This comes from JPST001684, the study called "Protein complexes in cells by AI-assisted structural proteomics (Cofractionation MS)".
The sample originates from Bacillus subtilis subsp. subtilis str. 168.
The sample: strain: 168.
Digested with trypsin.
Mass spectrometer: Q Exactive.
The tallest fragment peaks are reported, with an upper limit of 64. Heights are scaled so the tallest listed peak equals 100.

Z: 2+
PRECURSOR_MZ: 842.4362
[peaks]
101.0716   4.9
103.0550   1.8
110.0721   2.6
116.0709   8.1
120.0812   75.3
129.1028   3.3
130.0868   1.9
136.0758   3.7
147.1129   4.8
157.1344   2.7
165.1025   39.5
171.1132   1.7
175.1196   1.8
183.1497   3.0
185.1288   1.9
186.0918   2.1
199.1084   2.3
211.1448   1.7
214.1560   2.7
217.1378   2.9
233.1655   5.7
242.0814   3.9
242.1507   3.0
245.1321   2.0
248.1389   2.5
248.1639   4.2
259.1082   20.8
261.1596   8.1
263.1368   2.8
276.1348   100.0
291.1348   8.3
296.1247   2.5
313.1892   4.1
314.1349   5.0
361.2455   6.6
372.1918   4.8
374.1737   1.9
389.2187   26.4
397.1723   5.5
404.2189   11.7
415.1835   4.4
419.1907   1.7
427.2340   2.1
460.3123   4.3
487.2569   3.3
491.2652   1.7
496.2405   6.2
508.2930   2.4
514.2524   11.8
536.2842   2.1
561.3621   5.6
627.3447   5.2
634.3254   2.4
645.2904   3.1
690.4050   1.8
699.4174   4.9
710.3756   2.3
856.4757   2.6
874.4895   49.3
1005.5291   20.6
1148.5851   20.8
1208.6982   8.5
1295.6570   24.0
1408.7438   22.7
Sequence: FQLFE(me)MPSETVLTK (good, 90%)
Elemental formula: C78H122N16O23S | Theoretical neutral mass: 1682.8589 Da | Error: -0.7 ppm | Bonds covered: 11 of 13 | Protein: Acetate kinase (ackA, P37877) | Species: Bacillus subtilis
What each peak is:
Q immonium 101.0716
F immonium 120.0812
y1-H2O 129.1028
y1-NH3 130.0868
y1 147.1129
internal-QL-CO 214.1560
internal-LF-CO 233.1655
internal-QL 242.1507
a2 248.1389
y2 248.1639
b2-NH3 259.1082
internal-LF 261.1596
b2 276.1348
internal-FE(me) 291.1348
internal-PSE-H2O 296.1247
internal-PSE 314.1349
y3 361.2455
b3-NH3 372.1918
b3 389.2187
internal-LFE(me) 404.2189
internal-PSET 415.1835
y4 460.3123
a4 508.2930
internal-PSETV 514.2524
b4 536.2842
y5 561.3621
y6 690.4050
y8-H2O 856.4757
y8 874.4895
y9 1005.5291
y10 1148.5851
y11 1295.6570
y12 1408.7438